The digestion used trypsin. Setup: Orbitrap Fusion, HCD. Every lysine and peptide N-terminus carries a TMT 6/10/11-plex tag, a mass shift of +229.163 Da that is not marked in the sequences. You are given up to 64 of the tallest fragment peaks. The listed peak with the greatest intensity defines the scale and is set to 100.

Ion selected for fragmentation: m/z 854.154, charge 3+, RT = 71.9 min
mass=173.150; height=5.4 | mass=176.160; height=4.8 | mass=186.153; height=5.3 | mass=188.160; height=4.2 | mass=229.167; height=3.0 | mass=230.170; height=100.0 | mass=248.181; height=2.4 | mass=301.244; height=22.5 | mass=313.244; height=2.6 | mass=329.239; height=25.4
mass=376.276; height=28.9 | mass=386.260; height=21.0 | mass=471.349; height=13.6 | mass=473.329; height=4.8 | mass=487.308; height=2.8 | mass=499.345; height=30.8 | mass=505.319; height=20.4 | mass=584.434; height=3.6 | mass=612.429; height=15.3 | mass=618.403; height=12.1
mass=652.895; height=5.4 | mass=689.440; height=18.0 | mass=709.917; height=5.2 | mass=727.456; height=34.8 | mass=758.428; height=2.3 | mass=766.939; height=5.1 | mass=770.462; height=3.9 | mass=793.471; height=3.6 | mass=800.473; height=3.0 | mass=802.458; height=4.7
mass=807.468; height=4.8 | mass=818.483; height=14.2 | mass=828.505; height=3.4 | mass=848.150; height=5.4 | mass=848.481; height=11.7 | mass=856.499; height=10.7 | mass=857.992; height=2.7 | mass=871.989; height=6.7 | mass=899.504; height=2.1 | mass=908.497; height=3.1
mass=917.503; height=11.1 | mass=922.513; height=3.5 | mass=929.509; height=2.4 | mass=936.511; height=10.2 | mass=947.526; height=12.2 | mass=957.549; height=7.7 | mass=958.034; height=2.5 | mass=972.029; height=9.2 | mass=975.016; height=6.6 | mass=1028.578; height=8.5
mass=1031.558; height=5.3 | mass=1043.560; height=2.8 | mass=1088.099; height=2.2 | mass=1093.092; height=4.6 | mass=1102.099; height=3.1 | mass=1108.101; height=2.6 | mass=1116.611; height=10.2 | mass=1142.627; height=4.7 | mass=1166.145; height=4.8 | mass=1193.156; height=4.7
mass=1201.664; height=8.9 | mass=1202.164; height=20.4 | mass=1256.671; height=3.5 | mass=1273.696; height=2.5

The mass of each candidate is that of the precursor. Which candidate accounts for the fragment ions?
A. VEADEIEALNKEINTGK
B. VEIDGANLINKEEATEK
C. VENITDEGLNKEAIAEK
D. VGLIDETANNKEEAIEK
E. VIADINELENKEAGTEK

Result: D, VGLIDETANNKEEAIEK. b and y ions matched in the spectrum: 4 for A, 6 for B, 8 for C, 30 for D and 6 for E.

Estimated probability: 99%
Labelled peaks: whole tag at 230.170 | b5 at 727.456 | b3 at 499.345 | y1 at 376.276 | b1 at 329.239 | a1 at 301.244 | b2 at 386.260 | y2 at 505.319 | y4 at 689.440 | b4 at 612.429 | y5 at 818.483 | a3 at 471.349 | y6 at 947.526 | y3 at 618.403 | parent-NH3(3+) at 848.481 | y12(2+) at 917.503 | b6 at 856.499 | b13(2+) at 936.511 | y16(2+) at 1116.611 | b14(2+) at 972.029 | b8 at 1028.578 | b7 at 957.549 | b12(2+) at 871.989 | y13(2+) at 975.016 | y7(2+) at 652.895 | parent-H2O(3+) at 848.150 | y14(2+) at 1031.558 | y8(2+) at 709.917 | y9(2+) at 766.939 | b11(2+) at 807.468 | y10(2+) at 802.458 | b9 at 1142.627 | b16(2+) at 1093.092 | a4 at 584.434 | b10 at 1256.671 | a6 at 828.505 | y12-H2O(2+) at 908.497 | y5-H2O at 800.473 | y2-H2O at 487.308 | y16-NH3(2+) at 1108.101 | y6-H2O at 929.509 | y9-NH3(2+) at 758.428 | y15(2+) at 1088.099